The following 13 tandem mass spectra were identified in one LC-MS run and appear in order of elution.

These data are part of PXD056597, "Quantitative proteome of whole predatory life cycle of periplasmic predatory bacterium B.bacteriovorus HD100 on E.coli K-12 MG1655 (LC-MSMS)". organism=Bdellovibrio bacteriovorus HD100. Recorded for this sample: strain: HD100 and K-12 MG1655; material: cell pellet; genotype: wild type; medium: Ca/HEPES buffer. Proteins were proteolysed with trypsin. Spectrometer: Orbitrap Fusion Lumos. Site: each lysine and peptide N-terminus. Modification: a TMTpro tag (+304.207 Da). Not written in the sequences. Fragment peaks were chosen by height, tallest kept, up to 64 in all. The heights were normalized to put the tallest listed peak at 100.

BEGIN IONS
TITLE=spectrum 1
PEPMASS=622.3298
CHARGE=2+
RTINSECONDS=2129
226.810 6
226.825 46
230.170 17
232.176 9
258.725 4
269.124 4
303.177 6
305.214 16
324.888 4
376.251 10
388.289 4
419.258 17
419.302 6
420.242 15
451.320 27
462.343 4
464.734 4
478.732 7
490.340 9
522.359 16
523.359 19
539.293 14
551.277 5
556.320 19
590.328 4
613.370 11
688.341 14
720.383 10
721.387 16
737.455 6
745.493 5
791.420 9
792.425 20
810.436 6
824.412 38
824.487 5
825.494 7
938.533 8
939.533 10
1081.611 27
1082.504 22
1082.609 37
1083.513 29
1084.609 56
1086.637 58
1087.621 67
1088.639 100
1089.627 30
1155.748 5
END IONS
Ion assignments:
mz,ion
556.320,y5
824.412,y7
420.242,b1
551.277,b2
688.341,b3
478.732,b6^2+
539.293,y5-NH3
305.214,tag ion
Putative peptide: DMHPGNLR (confidence 0.90)
Calculated mass: 1242.6464 Da | Species: Bdellovibrio bacteriovorus

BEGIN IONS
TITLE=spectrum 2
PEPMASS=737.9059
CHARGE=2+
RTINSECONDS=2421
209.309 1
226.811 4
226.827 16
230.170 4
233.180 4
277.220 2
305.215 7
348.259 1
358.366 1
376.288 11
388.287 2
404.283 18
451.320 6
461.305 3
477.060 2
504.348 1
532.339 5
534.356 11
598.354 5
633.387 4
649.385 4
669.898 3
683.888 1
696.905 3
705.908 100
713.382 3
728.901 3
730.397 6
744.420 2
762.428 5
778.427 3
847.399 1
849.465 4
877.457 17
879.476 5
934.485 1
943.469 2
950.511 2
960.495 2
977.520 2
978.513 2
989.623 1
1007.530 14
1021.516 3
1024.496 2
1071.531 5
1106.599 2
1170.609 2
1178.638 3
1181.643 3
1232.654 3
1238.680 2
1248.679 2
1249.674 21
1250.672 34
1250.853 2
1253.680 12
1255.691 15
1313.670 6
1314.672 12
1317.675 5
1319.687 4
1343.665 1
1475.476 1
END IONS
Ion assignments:
mz,ion
451.320,y1
598.354,y2
713.382,y3
943.469,y5
1071.531,y7
404.283,b1
461.305,b2
532.339,b3
633.387,b4
762.428,b5
877.457,b6
1024.496,b7
534.356,y2-CH4SO
649.385,y3-CH4SO
778.427,y4-CH4SO
879.476,y5-CH4SO
950.511,y6-CH4SO
1007.530,y7-CH4SO
744.420,b5-H2O
960.495,b7-CH4SO
376.288,a1
504.348,a3
849.465,a6
705.908,precursor-CH4SO^2+
728.901,precursor-H2O^2+
305.215,tag ion
Putative peptide: VGATEDM(+15.99)K (confidence 0.99)
Calculated mass: 1473.7994 Da | Species: Bdellovibrio bacteriovorus

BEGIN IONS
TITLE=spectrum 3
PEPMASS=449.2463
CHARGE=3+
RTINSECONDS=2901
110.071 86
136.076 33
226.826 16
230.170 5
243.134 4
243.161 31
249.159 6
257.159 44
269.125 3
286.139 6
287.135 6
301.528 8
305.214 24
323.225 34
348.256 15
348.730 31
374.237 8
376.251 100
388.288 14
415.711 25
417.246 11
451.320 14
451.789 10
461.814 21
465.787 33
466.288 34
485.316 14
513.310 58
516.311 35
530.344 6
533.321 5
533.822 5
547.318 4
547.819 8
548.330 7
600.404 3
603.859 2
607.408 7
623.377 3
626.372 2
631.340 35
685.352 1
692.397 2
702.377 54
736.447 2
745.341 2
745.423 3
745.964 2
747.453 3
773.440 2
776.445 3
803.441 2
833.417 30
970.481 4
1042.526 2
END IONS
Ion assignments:
mz,ion
417.246,y3
516.311,y4
631.340,y5
702.377,y6
833.417,y7
970.481,y8
376.251,b1
513.310,b2
257.159,b2^2+
415.711,b5^2+
287.135,y2-NH3
685.352,y6-NH3
348.256,a1
485.316,a2
243.134,internal LE
286.139,internal ADV
110.071,Imm-H
305.214,tag ion
Putative peptide: AHMADVLER (confidence 0.98)
Calculated mass: 1344.7145 Da | Species: Bdellovibrio bacteriovorus

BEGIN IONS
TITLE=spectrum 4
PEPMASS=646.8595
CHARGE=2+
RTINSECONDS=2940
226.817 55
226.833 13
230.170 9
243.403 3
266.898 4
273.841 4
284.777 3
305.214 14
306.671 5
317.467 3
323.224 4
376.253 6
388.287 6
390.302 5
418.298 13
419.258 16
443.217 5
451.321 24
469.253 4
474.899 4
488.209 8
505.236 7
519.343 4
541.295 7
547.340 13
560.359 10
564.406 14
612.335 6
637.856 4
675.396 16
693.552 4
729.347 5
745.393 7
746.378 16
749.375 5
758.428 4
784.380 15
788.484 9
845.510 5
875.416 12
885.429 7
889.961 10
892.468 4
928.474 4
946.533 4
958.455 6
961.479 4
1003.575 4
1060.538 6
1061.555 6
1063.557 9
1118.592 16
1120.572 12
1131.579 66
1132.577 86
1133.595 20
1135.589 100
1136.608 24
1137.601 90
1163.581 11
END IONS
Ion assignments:
mz,ion
505.236,y5
746.378,y7
875.416,y8
418.298,b1
547.340,b2
675.396,b3
788.484,b4
845.510,b5
1003.575,b7
1118.592,b8
488.209,y5-NH3
729.347,y7-NH3
390.302,a1
519.343,a2
637.856,precursor-H2O^2+
305.214,tag ion
Putative peptide: LEQIGTGDR (confidence 0.99)
Calculated mass: 1291.7057 Da | Species: Bdellovibrio bacteriovorus

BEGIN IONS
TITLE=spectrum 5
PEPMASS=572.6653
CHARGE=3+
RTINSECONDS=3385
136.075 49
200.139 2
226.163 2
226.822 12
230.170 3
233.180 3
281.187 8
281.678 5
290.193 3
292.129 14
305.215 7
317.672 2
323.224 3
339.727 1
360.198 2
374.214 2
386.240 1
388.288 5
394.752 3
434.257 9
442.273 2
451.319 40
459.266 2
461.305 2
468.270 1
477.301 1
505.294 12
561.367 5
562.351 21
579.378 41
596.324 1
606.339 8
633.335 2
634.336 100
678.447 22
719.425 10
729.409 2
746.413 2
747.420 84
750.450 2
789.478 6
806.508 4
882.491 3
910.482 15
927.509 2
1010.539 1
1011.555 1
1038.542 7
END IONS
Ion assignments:
mz,ion
451.319,y1
226.163,y1^2+
579.378,y2
290.193,y2^2+
678.447,y3
339.727,y3^2+
806.508,y4
434.257,b1
505.294,b2
634.336,b3
747.420,b4
910.482,b5
1038.542,b6
561.367,y2-H2O
562.351,y2-NH3
281.678,y2-NH3^2+
789.478,y4-NH3
729.409,b4-H2O
477.301,a2
719.425,a4
882.491,a5
292.129,internal YQ
136.075,Imm-Y
305.215,tag ion
Putative peptide: EAEIYQVQK (confidence 0.99)
Calculated mass: 1714.9751 Da | Species: Bdellovibrio bacteriovorus

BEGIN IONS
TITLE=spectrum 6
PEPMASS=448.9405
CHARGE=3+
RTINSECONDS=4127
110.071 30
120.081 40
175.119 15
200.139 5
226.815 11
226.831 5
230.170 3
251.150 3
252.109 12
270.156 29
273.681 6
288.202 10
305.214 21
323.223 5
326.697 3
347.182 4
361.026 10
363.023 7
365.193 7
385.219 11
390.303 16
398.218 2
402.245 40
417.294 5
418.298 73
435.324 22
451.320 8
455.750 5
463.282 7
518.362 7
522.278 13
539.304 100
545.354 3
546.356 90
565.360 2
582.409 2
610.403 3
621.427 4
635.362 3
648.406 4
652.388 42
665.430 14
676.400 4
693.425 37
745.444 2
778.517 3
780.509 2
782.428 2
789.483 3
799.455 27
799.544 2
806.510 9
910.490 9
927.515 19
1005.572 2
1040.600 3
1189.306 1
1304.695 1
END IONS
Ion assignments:
mz,ion
175.119,y1
288.202,y2
402.245,y3
539.304,y4
270.156,y4^2+
652.388,y5
326.697,y5^2+
799.455,y6
927.515,y7
418.298,b1
546.356,b2
693.425,b3
806.510,b4
385.219,y3-NH3
522.278,y4-NH3
635.362,y5-NH3
782.428,y6-NH3
910.490,y7-NH3
455.750,y7-NH3^2+
676.400,b3-NH3
789.483,b4-NH3
463.282,b5-H2O^2+
390.303,a1
518.362,a2
665.430,a3
778.517,a4
251.150,internal LH
252.109,internal HN
365.193,internal LHN
398.218,internal FLH
110.071,Imm-H
120.081,Imm-F
305.214,tag ion
Putative peptide: LQFLHNLR (confidence 0.99)
Calculated mass: 1343.7998 Da | Species: Bdellovibrio bacteriovorus

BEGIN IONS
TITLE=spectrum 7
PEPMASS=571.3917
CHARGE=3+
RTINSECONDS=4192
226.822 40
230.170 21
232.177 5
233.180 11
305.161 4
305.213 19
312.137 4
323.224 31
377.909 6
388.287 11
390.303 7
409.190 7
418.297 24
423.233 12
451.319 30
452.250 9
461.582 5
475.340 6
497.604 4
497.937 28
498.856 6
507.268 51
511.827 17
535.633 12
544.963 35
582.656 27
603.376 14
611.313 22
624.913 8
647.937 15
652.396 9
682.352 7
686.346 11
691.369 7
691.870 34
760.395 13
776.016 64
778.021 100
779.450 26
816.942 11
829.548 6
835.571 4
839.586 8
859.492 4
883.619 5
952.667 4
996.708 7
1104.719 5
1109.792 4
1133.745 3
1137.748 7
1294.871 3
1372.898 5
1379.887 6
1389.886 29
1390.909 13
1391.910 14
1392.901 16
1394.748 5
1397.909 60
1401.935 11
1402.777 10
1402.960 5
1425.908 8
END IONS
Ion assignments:
mz,ion
451.319,y1
883.619,y2
996.708,y3
498.856,y3^2+
1109.792,y4
1294.871,y6
647.937,y6^2+
418.297,b1
603.376,b3
829.548,b5
390.303,a1
305.213,tag ion
Putative peptide: LNAILKK (confidence 0.90)
Calculated mass: 1711.1542 Da | Species: Bdellovibrio bacteriovorus

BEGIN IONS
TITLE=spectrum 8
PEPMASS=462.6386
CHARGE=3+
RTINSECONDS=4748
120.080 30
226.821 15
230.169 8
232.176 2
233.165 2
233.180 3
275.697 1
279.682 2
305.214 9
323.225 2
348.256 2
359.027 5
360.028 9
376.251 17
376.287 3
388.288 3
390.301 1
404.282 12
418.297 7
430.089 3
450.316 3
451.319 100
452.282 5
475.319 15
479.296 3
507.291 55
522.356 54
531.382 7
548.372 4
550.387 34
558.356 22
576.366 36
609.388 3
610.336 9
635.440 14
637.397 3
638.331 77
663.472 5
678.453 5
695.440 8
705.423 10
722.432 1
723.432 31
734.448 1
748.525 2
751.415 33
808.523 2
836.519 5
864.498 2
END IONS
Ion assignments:
mz,ion
451.319,y1
550.387,y2
275.697,y2^2+
663.472,y3
404.282,b1
475.319,b2
576.366,b3
723.432,b4
836.519,b5
558.356,b3-H2O
705.423,b4-H2O
376.287,a1
548.372,a3
695.440,a4
808.523,a5
120.080,Imm-F
305.214,tag ion
Putative peptide: VATFLVK (confidence 0.98)
Calculated mass: 1384.8939 Da | Species: Bdellovibrio bacteriovorus

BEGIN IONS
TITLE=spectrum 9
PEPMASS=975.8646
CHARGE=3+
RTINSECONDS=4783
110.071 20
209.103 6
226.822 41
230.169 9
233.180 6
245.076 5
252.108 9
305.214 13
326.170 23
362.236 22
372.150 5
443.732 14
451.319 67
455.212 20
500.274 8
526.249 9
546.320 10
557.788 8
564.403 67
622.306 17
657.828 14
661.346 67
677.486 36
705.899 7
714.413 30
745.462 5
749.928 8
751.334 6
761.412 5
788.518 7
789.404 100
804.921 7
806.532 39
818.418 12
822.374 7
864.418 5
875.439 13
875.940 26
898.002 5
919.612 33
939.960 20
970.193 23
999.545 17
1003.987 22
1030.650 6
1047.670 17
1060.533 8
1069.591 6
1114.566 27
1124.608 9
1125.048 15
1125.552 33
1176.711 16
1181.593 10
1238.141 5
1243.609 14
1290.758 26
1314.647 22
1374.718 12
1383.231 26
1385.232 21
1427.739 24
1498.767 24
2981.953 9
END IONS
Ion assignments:
mz,ion
451.319,y1
564.403,y2
677.486,y3
806.532,y4
919.612,y5
1047.670,y6
1176.711,y7
1290.758,y8
714.413,y9^2+
749.928,y10^2+
362.236,b1
546.320,b3
661.346,b4
789.404,b5
999.545,b7
1114.566,b8
1243.609,b9
1314.647,b10
1427.739,b11
1498.767,b12
818.418,b13^2+
875.439,b14^2+
939.960,b15^2+
1003.987,b16^2+
1060.533,b17^2+
1125.048,b18^2+
1181.593,b19^2+
1238.141,b20^2+
788.518,y4-H2O
1030.650,y6-NH3
705.899,y9-NH3^2+
898.002,y13-NH3^2+
1124.608,y17-NH3^2+
761.412,a5
970.193,precursor-NH3^3+
209.103,internal AH
245.076,internal DE
252.108,internal HN
326.170,internal PLD
372.150,internal NEQ
455.212,internal PLDE
526.249,internal PLDEA
110.071,Imm-H
305.214,tag ion
875.940,b14^2+ M+1
1125.552,b18^2+ M+1
Putative peptide: GPSDQPLDEALAHNEQLEILK (confidence 0.99)
Calculated mass: 2924.5740 Da | Species: Bdellovibrio bacteriovorus

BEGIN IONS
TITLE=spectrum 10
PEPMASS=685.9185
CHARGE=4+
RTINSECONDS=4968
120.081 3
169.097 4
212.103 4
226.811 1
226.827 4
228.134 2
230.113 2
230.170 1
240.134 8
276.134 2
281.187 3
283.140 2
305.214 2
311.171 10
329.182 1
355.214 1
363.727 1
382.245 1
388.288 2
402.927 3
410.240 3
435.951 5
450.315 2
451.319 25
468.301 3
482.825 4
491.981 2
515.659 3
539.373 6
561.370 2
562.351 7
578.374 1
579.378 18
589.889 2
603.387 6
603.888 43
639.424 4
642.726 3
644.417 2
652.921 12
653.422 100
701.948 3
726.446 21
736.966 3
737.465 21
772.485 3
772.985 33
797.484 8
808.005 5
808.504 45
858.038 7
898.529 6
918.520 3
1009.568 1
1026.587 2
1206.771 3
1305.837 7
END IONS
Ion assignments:
mz,ion
451.319,y1
579.378,y2
726.446,y3
363.727,y3^2+
797.484,y4
898.529,y5
1026.587,y6
482.825,b3^2+
1206.771,b5
603.888,b5^2+
1305.837,b6
653.422,b6^2+
701.948,b7^2+
737.465,b8^2+
772.985,b9^2+
808.504,b10^2+
858.038,b11^2+
561.370,y2-H2O
562.351,y2-NH3
355.214,y3-NH3^2+
1009.568,y6-NH3
644.417,b6-H2O^2+
169.097,internal PA
212.103,internal QT-H2O
228.134,internal LN
230.113,internal QT
240.134,internal PAA
276.134,internal FQ
311.171,internal PAAA
329.182,internal VQT
410.240,internal PAAAV
120.081,Imm-F
305.214,tag ion
Putative peptide: KLNIEVPAAAVQTAFQK (confidence 0.99)
Calculated mass: 2739.6469 Da | Species: Bdellovibrio bacteriovorus

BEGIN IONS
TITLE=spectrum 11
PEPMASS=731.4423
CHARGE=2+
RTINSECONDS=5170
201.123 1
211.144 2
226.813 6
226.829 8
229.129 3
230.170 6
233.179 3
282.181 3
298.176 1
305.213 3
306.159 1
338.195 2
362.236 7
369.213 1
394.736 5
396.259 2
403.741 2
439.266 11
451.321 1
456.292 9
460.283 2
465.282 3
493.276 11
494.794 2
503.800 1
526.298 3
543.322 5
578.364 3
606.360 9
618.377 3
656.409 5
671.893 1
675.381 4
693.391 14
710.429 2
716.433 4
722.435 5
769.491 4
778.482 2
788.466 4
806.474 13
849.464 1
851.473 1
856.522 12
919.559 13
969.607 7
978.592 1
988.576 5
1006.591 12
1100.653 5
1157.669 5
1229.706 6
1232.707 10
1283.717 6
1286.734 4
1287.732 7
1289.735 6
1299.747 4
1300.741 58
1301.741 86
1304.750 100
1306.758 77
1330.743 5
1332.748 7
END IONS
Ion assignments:
mz,ion
456.292,y4
543.322,y5
656.409,y6
769.491,y7
856.522,y8
969.607,y9
1100.653,y10
362.236,b1
493.276,b2
606.360,b3
693.391,b4
806.474,b5
919.559,b6
1006.591,b7
229.129,y2-NH3
439.266,y4-NH3
526.298,y5-NH3
675.381,b4-H2O
788.466,b5-H2O
988.576,b7-H2O
465.282,a2
578.364,a3
778.482,a5
978.592,a7
722.435,precursor-H2O^2+
282.181,internal PLA
298.176,internal LSP
369.213,internal SPLA
305.213,tag ion
Putative peptide: GMISILSPLAR (confidence 0.99)
Calculated mass: 1460.8710 Da | Species: Bdellovibrio bacteriovorus

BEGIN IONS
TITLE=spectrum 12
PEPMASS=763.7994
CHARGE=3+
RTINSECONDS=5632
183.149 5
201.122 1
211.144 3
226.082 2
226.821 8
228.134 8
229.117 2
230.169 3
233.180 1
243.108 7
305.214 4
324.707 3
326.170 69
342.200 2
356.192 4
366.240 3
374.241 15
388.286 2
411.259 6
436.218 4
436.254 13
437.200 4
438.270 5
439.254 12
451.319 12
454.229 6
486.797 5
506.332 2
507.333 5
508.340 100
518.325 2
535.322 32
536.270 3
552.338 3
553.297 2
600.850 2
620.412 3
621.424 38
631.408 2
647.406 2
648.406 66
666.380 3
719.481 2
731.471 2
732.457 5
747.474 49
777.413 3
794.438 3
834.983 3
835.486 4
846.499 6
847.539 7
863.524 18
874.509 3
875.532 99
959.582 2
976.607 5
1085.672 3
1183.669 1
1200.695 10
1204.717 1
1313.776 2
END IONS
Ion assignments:
mz,ion
451.319,y1
508.340,y2
621.424,y3
863.524,y5
976.607,y6
1204.717,y8
436.254,b1
535.322,b2
648.406,b3
747.474,b4
875.532,b5
1085.672,b7
1200.695,b8
1313.776,b9
731.471,y4-H2O
732.457,y4-NH3
846.499,y5-NH3
959.582,y6-NH3
1183.669,b8-NH3
620.412,a3
719.481,a4
847.539,a5
183.149,internal PL-CO
201.122,internal LD-CO
211.144,internal PL
228.134,internal VQ
229.117,internal LD
243.108,internal NQ
326.170,internal PLD
342.200,internal LDL
356.192,internal LNQ
438.270,internal IVQP
439.254,internal PLDL
454.229,internal QPLD
552.338,internal PLDLL
666.380,internal PLDLLN
305.214,tag ion
Putative peptide: MVIVQPLDLLNQIGK (confidence 0.99)
Calculated mass: 2288.3787 Da | Species: Bdellovibrio bacteriovorus

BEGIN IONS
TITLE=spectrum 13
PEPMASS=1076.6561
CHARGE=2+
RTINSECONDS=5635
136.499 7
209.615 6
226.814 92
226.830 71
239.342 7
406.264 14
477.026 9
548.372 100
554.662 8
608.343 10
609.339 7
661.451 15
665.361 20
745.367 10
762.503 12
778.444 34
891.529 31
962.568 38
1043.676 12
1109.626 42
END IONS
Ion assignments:
mz,ion
548.372,y2
661.451,y3
762.503,y4
1043.676,y7
406.264,b1
608.343,b3
665.361,b4
778.444,b5
891.529,b6
962.568,b7
1109.626,b8
Putative peptide: TAMGILAFPLATLPK (confidence 0.99)
Calculated mass: 2151.2987 Da | Species: Bdellovibrio bacteriovorus